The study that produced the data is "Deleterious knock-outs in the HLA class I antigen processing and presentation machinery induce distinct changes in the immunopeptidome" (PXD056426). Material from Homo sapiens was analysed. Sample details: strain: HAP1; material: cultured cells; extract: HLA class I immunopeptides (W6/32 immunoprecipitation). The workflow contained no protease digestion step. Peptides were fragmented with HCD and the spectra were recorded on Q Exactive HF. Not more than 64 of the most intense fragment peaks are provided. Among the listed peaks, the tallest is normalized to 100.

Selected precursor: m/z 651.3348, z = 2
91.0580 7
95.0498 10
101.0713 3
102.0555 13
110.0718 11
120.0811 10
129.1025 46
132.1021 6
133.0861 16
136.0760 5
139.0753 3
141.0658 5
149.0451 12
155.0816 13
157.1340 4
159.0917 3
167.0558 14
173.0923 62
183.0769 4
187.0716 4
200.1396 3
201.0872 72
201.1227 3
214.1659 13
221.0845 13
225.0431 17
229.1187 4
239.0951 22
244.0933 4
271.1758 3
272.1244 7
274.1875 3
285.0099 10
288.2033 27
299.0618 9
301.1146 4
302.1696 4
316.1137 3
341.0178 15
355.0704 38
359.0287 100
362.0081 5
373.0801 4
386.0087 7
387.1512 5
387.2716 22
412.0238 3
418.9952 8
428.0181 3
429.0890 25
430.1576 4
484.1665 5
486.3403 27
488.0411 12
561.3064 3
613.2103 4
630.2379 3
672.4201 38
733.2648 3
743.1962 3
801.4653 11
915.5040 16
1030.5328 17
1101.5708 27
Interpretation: AEADNEWVVRL 0.90
Precursor error: +10.7 ppm
Cleavages seen: 9 of 10
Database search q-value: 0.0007
From protein: Serine/threonine-protein kinase LATS1 (LATS1, O95835)
Position in protein: 758-768
Species: Homo sapiens
Precursor neutral mass: 1300.655 Da
Order not shown by the fragments: A1-E2
Fragment assignments: 102.06 immonium E, 132.10 y1, 159.09 immonium W, 173.09 a2, 183.08 b2-H2O, 187.07 internal AD, 201.09 b2, 244.09 internal NE, 271.18 y2-NH3, 272.12 b3, 288.20 y2, 301.11 internal ADN, 316.11 internal EAD, 387.15 b4, 387.27 y3, 430.16 internal EADN, 484.17 b5-NH3, 486.34 y4, 613.21 b6-NH3, 630.24 b6, 672.42 y5, 801.47 y6, 915.50 y7, 1030.53 y8, 1101.57 y9